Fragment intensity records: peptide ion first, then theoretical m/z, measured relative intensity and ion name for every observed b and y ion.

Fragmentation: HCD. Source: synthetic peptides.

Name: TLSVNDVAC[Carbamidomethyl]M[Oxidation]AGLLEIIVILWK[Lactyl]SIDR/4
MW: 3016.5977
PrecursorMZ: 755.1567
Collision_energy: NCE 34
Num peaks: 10
175.119 75 y1
215.139 36 b2
302.171 100 b3
401.236 14 y9³⁺
401.239 14 b4
438.732 24 y6²⁺
490.262 18 y4
876.457 38 y6
989.541 22 y7
1314.778 29 y10

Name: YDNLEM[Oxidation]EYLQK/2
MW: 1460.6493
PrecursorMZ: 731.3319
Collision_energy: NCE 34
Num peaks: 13
147.113 100 y1
275.171 41 y2
279.098 65 b2
388.255 39 y3
393.140 90 b3
414.202 15 y6²⁺
551.319 45 y4
680.361 24 y5
827.397 45 y6
956.439 80 y7
1069.523 20 y8
1183.566 15 y9
1298.593 24 y10

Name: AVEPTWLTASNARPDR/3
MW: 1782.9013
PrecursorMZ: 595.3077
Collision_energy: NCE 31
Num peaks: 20
171.113 77 b2
175.119 32 y1
290.146 1 y2
300.155 13 b3
387.199 8 y3
408.210 2 y7²⁺
443.728 8 y8²⁺
494.252 37 y9²⁺
550.794 53 y10²⁺
614.337 2 y5
643.834 54 y11²⁺
694.357 24 y12²⁺
699.362 5 b13²⁺
728.380 2 y6
742.884 100 y13²⁺
807.405 26 y14²⁺
856.939 1 y15²⁺
987.497 1 y9
1100.581 1 y10
1241.616 1 b12

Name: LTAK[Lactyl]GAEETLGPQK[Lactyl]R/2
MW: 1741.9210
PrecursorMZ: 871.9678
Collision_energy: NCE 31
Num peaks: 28
175.119 8 y1
215.139 5 b2
375.235 3 y2
486.292 2 b4
503.294 1 y3
543.314 2 b5
572.298 1 b11²⁺
600.346 10 y4
614.351 1 b6
620.825 1 b12²⁺
629.325 1 y11²⁺
657.368 18 y5
729.383 3 y12²⁺
743.393 2 b7
764.902 1 y13²⁺
770.452 5 y6
872.436 100 b8
973.484 1 b9
1000.542 8 y8
1086.568 1 b10
1129.585 8 y9
1143.589 1 b11
1200.622 6 y10
1240.642 1 b12
1257.643 18 y11
1457.759 3 y12
1528.797 3 y13
1629.844 1 y14

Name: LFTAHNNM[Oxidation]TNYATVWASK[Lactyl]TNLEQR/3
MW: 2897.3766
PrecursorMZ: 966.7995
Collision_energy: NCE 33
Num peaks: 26
175.119 16 y1
261.160 9 b2
303.178 28 y2
432.220 20 y3
545.304 8 y4
570.303 5 b5
580.761 10 b10²⁺
659.347 23 y5
662.293 28 b11²⁺
697.812 4 b12²⁺
748.335 5 b13²⁺
760.395 49 y6
798.389 5 b7
945.425 8 b8
960.511 29 y7
1046.472 5 b9
1047.543 100 y8
1118.580 77 y9
1160.515 19 b10
1304.659 84 y10
1323.579 4 b11
1394.616 7 b12
1403.728 16 y11
1495.663 4 b13
1504.775 18 y12
1594.732 8 b14

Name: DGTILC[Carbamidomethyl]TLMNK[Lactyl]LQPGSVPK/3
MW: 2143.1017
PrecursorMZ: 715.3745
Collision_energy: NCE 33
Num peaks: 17
147.113 10 y1
173.056 3 b2
244.166 71 y2
274.103 30 b3
292.674 11 y6²⁺
343.234 6 y3
387.187 11 b4
430.266 2 y4
487.287 7 y5
500.271 6 b5
584.340 100 y6
712.399 18 y7
825.483 25 y8
1025.599 10 y9
1139.642 11 y10
1270.682 7 y11
1383.766 2 y12

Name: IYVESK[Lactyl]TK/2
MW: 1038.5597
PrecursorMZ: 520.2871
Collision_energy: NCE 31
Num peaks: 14
147.113 16 y1
248.160 7 y2
277.155 32 b2
376.223 5 b3
382.213 1 y6²⁺
447.234 7 b7²⁺
448.277 5 y3
463.745 2 y7²⁺
535.309 28 y4
592.298 3 b5
664.351 44 y5
763.420 100 y6
893.461 1 b7
926.483 37 y7

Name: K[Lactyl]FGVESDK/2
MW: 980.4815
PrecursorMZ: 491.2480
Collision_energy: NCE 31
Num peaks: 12
147.113 22 y1
348.192 17 b2
349.172 32 y3
391.190 4 y7²⁺
405.213 16 b3
478.214 17 y4
504.282 3 b4
577.283 5 y5
633.324 3 b5
634.304 100 y6
781.373 55 y7
835.383 1 b7

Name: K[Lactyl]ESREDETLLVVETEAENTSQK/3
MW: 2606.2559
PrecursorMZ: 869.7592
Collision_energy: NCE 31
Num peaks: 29
147.113 62 y1
209.103 22 b3²⁺
275.171 16 y2
330.166 60 b2
362.203 24 y3
417.198 12 b3
463.251 25 y4
473.709 15 b7²⁺
524.233 78 b8²⁺
577.294 74 y5
580.775 43 b9²⁺
637.317 88 b10²⁺
686.851 13 b11²⁺
706.337 100 y6
777.374 81 y7
817.369 7 b6
906.416 68 y8
946.411 6 b7
951.471 10 b16²⁺
1007.464 70 y9
1047.459 66 b8
1073.013 7 b18²⁺
1136.507 60 y10
1160.543 17 b9
1235.575 54 y11
1273.627 17 b10
1334.643 3 y12
1372.695 21 b11
1447.728 6 y13

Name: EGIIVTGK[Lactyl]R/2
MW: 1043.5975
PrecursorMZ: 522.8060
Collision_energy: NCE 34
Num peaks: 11
175.119 29 y1
187.071 26 b2
300.155 26 b3
375.235 1 y2
413.239 3 b4
432.257 21 y3
533.304 79 y4
632.373 100 y5
745.457 67 y6
858.541 3 y7
915.562 3 y8

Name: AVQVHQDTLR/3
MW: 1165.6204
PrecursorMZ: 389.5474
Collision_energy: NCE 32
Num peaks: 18
171.113 46 b2
175.119 30 y1
195.129 1 y3²⁺
288.203 7 y2
299.171 5 b3
385.201 100 y6²⁺
389.251 30 y3
398.240 1 b4
434.735 33 y7²⁺
440.220 2 b8²⁺
498.765 39 y8²⁺
504.278 41 y4
535.299 1 b5
548.299 16 y9²⁺
632.336 59 y5
663.357 1 b6
769.395 58 y6
868.464 9 y7

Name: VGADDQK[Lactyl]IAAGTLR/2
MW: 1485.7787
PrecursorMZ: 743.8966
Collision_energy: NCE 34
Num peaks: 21
157.097 21 b2
175.119 77 y1
228.134 22 b3
288.203 6 y2
343.161 7 b4
389.251 2 y3
446.272 29 y4
458.188 7 b5
517.309 41 y5
586.247 4 b6
588.346 100 y6
665.852 6 y12²⁺
694.362 11 y13²⁺
701.430 93 y7
786.363 6 b7
901.547 67 y8
1029.605 24 y9
1144.632 28 y10
1259.659 20 y11
1330.696 3 y12
1387.718 17 y13

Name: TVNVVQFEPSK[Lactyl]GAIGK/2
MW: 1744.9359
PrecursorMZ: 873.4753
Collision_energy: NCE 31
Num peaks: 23
147.113 9 y1
201.123 55 b2
204.134 32 y2
315.166 100 b3
317.218 12 y3
414.235 57 b4
415.243 22 y8²⁺
445.277 18 y5
479.764 1 y9²⁺
513.303 20 b5
641.362 5 b6
645.393 8 y6
679.851 1 b12²⁺
732.425 8 y7
773.417 1 y14²⁺
829.478 72 y8
917.473 8 b8
958.520 21 y9
1105.589 38 y10
1233.647 18 y11
1301.674 3 b11
1332.716 26 y12
1431.784 2 y13